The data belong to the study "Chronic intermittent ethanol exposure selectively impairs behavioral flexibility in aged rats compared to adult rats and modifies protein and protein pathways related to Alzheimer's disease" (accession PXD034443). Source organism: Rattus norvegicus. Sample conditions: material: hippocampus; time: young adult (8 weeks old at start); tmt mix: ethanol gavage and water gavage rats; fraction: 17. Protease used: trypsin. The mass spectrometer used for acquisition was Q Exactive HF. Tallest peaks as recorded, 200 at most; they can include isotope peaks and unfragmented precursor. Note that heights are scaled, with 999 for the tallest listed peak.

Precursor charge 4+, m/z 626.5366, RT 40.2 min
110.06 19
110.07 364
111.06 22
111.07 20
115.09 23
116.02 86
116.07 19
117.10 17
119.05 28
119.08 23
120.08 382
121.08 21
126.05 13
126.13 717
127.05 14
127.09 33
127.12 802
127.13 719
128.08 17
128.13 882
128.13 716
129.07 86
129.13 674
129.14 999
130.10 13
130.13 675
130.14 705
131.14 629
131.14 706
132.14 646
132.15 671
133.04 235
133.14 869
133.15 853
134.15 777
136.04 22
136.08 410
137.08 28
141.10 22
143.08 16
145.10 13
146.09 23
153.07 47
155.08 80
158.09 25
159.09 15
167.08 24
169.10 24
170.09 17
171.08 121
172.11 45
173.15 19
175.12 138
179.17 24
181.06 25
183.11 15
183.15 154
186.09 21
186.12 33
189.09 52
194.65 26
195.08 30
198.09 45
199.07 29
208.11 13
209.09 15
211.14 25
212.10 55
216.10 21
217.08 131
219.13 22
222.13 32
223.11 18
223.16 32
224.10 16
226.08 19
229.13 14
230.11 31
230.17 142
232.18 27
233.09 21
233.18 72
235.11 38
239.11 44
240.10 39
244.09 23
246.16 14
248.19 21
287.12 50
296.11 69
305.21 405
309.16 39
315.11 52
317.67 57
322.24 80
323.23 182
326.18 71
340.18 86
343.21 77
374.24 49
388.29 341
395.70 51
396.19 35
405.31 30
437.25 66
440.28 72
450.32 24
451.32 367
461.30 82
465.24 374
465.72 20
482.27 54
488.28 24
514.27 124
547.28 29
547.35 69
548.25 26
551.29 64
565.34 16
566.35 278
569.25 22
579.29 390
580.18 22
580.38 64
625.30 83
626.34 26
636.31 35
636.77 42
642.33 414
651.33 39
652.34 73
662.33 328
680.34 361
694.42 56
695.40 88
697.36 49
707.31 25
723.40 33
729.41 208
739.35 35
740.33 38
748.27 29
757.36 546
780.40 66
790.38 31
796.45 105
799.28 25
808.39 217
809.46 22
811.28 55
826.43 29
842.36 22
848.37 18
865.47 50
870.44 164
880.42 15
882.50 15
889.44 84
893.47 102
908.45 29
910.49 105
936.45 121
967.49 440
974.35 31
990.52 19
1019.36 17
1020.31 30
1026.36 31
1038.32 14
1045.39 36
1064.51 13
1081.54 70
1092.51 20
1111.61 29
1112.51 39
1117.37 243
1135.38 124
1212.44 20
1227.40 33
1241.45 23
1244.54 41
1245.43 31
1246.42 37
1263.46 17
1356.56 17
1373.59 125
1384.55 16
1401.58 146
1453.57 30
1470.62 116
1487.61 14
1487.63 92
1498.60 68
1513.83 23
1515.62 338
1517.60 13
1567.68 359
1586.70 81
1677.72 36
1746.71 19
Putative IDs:
  [TMTpro]-C[Carbamidomethyl]NTQQPGC[Carbamidomethyl]ENVC[Carbamidomethyl]YDK[TMTpro] with a sodium ion in place of a proton (+21.982 Da) (unlocalised) - probable
Measured neutral mass: 2502.117 Da
Annotation:
451.32: y1
566.35: y2
729.41: y3
889.44: y4
707.31: y8^2
1470.62: y9
1567.68: y10
848.37: y11^2
465.24: b1
579.29: b2
680.34: b3
808.39: b4
936.45: b5
1401.58: b9
1515.62: b10
1677.72: y11-H2O
662.33: b3-H2O
790.38: b4-H2O
1384.55: b9-NH3
1498.60: b10-NH3
437.25: a1
551.29: a2
652.34: a3
780.40: a4
908.45: a5
1373.59: a9
1487.63: a10
315.11: PGC[Carbamidomethyl] internal
580.18: PGC[Carbamidomethyl]E[Cation:Na]N internal
133.04: imm(C(cam))
136.08: imm(Y)
305.21: cleaved tag
126.13: reporter ion
127.12: reporter ion
127.13: reporter ion
128.13: reporter ion
128.13: reporter ion
129.13: reporter ion
129.14: reporter ion
130.13: reporter ion
130.14: reporter ion
131.14: reporter ion
131.14: reporter ion
132.14: reporter ion
132.15: reporter ion
133.14: reporter ion
133.15: reporter ion
134.15: reporter ion
137.08: imm(Y) isotope